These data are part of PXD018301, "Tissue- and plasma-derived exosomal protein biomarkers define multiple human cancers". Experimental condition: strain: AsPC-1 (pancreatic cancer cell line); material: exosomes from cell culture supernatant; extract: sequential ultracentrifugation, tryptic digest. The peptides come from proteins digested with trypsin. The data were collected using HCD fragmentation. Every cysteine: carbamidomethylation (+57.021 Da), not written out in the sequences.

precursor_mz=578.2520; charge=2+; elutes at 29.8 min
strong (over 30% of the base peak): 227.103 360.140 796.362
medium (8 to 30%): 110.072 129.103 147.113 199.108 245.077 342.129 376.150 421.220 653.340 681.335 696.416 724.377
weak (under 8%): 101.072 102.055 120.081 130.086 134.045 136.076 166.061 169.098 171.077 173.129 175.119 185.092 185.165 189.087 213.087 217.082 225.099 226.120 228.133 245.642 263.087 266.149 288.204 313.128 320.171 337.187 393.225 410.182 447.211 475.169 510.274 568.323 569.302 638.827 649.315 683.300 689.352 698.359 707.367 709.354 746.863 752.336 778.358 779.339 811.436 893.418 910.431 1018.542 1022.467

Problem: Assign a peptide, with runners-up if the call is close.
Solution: RYTPYDPED (secure)

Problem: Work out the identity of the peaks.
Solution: b6 = 796.362, y3 = 360.140, internal PE = 227.103, internal TP = 199.108, b3 = 421.220, b5 = 681.335, y3-H2O = 342.129, y2-H2O = 245.077, a5 = 653.340, internal PYD = 376.150, y1 = 134.045, b6-NH3 = 779.339, Imm-E = 102.055, internal DP = 213.087, internal DP-CO = 185.092, b6-H2O = 778.358, y2 = 263.087, Imm-Y = 136.076, a3 = 393.225, b7 = 893.418, y4 = 475.169, b2 = 320.171, b7^2+ = 447.211

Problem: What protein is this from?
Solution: Gag-Pol polyprotein (gag-pro-pol, G4V4Z1, Mus musculus), residues 376 to 384; the same sequence is also encoded elsewhere (other genes: 13).

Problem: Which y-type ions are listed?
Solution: y1, y2, y3 and y4.

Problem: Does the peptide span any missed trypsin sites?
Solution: 1, located after R1.